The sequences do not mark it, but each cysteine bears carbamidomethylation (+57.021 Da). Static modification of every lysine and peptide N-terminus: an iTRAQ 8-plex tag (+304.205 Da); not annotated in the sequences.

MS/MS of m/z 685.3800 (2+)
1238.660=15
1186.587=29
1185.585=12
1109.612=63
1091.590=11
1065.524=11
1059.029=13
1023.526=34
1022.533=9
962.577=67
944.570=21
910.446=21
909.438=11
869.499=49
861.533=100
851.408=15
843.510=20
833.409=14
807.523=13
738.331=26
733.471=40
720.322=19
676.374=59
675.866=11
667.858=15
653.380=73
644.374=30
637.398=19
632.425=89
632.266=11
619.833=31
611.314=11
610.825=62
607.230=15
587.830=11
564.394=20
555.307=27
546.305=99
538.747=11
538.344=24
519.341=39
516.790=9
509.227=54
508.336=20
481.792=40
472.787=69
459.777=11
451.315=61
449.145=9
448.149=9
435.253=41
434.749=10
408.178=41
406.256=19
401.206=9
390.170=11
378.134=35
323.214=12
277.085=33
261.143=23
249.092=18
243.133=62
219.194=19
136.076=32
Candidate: TILTQTM[+15.9949]EL - high, 99%
Modified residues: oxidation on M7; Molecular formula: C52[13C]7H104N13[15N]O20S; Intensity explained: 48%; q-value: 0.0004; Residues whose order the peaks leave open: none
Interpreted peaks: y(2)-H2O 243.13 | y(2) 261.14 | internal M[+15.9949]E 277.09 | internal TM[+15.9949]E 378.13 | y(3)-H2O 390.17 | b(1) 406.26 | y(3) 408.18 | y(4) 509.23 | b(2) 519.34 | b(3) 632.43 | precursor-CH4SO++ 653.38 | precursor-H2O++ 676.37 | y(6)-H2O 720.32 | b(4) 733.47 | y(6) 738.33 | y(7)-H2O 833.41 | y(7) 851.41 | b(5) 861.53 | b(6)-H2O 944.57 | b(6) 962.58 | b(7)-H2O 1091.59 | b(7) 1109.61 | b(8) 1238.66

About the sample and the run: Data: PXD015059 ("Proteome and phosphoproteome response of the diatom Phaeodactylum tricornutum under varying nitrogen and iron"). organism=Phaeodactylum tricornutum. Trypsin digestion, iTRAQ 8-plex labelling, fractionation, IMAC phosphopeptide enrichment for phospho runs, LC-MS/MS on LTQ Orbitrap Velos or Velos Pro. Experimental condition: material: cells. Enzymatic digestion was performed using trypsin. For these measurements the instrument was LTQ Orbitrap Velos.